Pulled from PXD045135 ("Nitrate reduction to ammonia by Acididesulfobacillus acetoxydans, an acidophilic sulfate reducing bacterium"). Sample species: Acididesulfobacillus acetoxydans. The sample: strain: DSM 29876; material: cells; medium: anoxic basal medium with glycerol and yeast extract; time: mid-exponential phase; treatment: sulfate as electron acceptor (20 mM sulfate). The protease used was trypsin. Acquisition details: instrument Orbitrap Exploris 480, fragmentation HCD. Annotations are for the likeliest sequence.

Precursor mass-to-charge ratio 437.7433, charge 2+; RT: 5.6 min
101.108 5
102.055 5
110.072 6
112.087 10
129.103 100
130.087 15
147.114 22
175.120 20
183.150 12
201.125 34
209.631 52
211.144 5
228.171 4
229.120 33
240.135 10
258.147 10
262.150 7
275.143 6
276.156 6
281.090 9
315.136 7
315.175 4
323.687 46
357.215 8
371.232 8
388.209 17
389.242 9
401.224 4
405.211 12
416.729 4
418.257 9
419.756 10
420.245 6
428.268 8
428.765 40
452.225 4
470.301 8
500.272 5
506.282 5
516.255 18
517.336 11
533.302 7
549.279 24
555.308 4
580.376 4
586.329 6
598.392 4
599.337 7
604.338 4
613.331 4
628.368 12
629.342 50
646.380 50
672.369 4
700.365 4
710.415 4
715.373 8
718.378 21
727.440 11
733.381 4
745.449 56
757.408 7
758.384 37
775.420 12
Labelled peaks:
m/z 175.120: y1 +R
m/z 262.150: y2 +S
m/z 418.257: y3 +R
m/z 323.687: y5++ +LD
m/z 775.420: y6 +E
m/z 388.209: y6++
m/z 229.120: b2 +VE
m/z 613.331: b5 +LDR
m/z 700.365: b6 +S
m/z 401.224: y3-NH3
m/z 516.255: y4-NH3
m/z 629.342: y5-NH3
m/z 315.175: y5-NH3++
m/z 757.408: y6-H2O
m/z 758.384: y6-NH3
m/z 201.125: a2
m/z 672.369: a6
m/z 102.055: immonium E
m/z 112.087: immonium R-NH3
Candidates:
* VELDRSR	0.95
Calculated monoisotopic mass: 873.4668 Da
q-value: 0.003
Source protein: 4Fe-4S ferredoxin-type, iron-sulphur binding domain protein (DEACI_0458, A0A8S0W6G6)